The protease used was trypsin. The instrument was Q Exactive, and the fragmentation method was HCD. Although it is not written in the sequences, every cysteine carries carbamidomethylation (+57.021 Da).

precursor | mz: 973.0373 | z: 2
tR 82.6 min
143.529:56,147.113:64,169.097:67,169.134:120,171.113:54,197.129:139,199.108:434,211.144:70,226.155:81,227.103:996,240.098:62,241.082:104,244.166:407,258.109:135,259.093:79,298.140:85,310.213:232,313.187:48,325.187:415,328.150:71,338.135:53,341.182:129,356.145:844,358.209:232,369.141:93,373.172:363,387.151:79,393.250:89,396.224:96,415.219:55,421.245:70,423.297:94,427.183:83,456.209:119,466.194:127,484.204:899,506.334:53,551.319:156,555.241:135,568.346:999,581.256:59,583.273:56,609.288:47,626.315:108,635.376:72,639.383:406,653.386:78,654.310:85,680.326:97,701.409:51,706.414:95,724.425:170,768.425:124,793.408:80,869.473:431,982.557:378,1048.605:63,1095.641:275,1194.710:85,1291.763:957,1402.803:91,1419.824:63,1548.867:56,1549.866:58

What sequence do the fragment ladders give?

From precursor m/z 973.0373 and charge 2+, the neutral mass comes to 1944.060 Da.

y series, read from the C-terminus, beginning at water plus a proton (19.018):
y1 147.113: +128.095 = K
y2 244.166: +97.053 = P
y3 358.209: +114.043 = N
y5 568.346: +210.137 = possibly L/I + P (order not shown)
y6 639.383: +71.037 = A
y7 768.425: +129.042 = E
y8 869.473: +101.048 = T
y9 982.557: +113.084 = L/I
y10 1095.641: +113.084 = L/I
y11 1194.710: +99.069 = V
y12 1291.763: +97.053 = P
y13 1419.824: +128.061 = Q
y14 1548.867: +129.043 = E
Subtracting the last y ion from MH+: 396.20 = a gap of unknown composition

Here is the b series, read from the N-terminus and starting from a proton (1.007):
b2 171.113: +170.106 = possibly A + V, or G + L/I (order not shown)
b 654.310: +483.197 = a gap of unknown composition

b 171.113 plus y 1548.867 differs from the neutral mass plus two protons by 226.09 = possibly E + P (order not shown)

Combined: <gap 170.106><gap 226.09>EQPVLLTEA<gap 210.137>NPK. These steps give only the mass of each gap. I and L are not distinguished.

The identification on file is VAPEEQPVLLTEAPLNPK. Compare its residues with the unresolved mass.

170.106 Da is VA, whose residues add up to 170.106.
226.09 Da is PE, whose residues add up to 226.095.
210.137 Da is PL, whose residues add up to 210.137.
Total: 1944.057 Da calculated, 1944.060 Da from the precursor.

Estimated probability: 0.99
Fragment ions:
- 147.113: y1
- 169.097: internal AP
- 169.134: internal PV-CO
- 171.113: b2
- 197.129: internal PV
- 199.108: internal PE-CO
- 211.144: internal PL
- 226.155: y2-H2O
- 227.103: internal PE
- 240.098: internal EQ-H2O
- 241.082: internal EE-H2O
- 244.166: y2
- 258.109: internal EQ
- 259.093: internal EE
- 298.140: internal APE
- 310.213: internal PVL
- 325.187: internal QPV
- 338.135: internal PEE-H2O
- 341.182: y3-NH3
- 356.145: internal PEE
- 358.209: y3
- 369.141: internal EEQ-H2O
- 387.151: internal EEQ
- 396.224: internal APLN
- 415.219: internal LTEA
- 423.297: internal PVLL
- 427.183: internal APEE
- 484.204: internal PEEQ
- 551.319: y5-NH3
- 568.346: y5
- 581.256: internal PEEQP
- 626.315: a6
- 639.383: y6
- 653.386: internal PVLLTE
- 654.310: b6
- 680.326: internal PEEQPV
- 701.409: y13-H2O^2+
- 768.425: y7
- 869.473: y8
- 982.557: y9
- 1095.641: y10
- 1194.710: y11
- 1291.763: y12
- 1402.803: y13-NH3
- 1419.824: y13
- 1548.867: y14
- 1549.866: y14 isotope